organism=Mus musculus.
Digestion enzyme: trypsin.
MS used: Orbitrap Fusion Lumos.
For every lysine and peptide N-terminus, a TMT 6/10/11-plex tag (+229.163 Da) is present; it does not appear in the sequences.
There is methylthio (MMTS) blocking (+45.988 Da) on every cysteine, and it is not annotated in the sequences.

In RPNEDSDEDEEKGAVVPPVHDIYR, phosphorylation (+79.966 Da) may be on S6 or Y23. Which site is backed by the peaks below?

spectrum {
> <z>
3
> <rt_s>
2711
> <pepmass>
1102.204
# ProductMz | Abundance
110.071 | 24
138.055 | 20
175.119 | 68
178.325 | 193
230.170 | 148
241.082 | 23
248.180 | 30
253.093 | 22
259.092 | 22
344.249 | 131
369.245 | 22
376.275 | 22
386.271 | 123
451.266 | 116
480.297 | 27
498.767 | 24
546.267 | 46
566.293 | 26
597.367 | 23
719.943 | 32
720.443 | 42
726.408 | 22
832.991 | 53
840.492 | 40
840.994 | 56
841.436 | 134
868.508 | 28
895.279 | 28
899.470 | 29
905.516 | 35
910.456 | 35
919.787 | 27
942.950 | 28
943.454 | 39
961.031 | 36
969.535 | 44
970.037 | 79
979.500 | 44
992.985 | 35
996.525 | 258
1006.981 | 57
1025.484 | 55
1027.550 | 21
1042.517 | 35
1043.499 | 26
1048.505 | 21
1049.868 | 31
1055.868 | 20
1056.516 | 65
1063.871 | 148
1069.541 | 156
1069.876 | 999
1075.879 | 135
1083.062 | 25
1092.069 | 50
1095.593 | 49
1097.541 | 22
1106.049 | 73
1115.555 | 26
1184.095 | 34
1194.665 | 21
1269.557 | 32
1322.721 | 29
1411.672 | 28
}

The signal assigned to y3 at 451.266, y8 at 996.525 and y9 at 1095.593 is compatible with S6 and not with Y23. So it is S6: RPNEDS[Phospho]DEDEEKGAVVPPVHDIYR.

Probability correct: 99%
Annotated peaks: 175.119 (y1), 451.266 (y3), 566.293 (y4), 899.470 (y7), 996.525 (y8), 498.767 (y8^2+), 1095.593 (y9), 1194.665 (y10), 1322.721 (y12), 840.492 (y13^2+), 969.535 (y15^2+), 386.271 (b1), 597.367 (b3), 726.408 (b4), 841.436 (b5), 979.500 (y8-17), 961.031 (y15-17^2+), 1083.062 (y17-17^2+), 910.456 (b6-98), 1025.484 (b7-98), 1269.557 (b9-98), 942.950 (b12-98^2+), 1006.981 (b14-98^2+), 1056.516 (b15-98^2+), 1106.049 (b16-98^2+), 1069.541 (prec-98^3+), 546.267 (internal PPVHD), 110.071 (imm(H)), 230.170 (tag ion), 840.994 (y13^2+ 13C), 943.454 (b12-98^2+ 13C), 970.037 (y15^2+ 13C)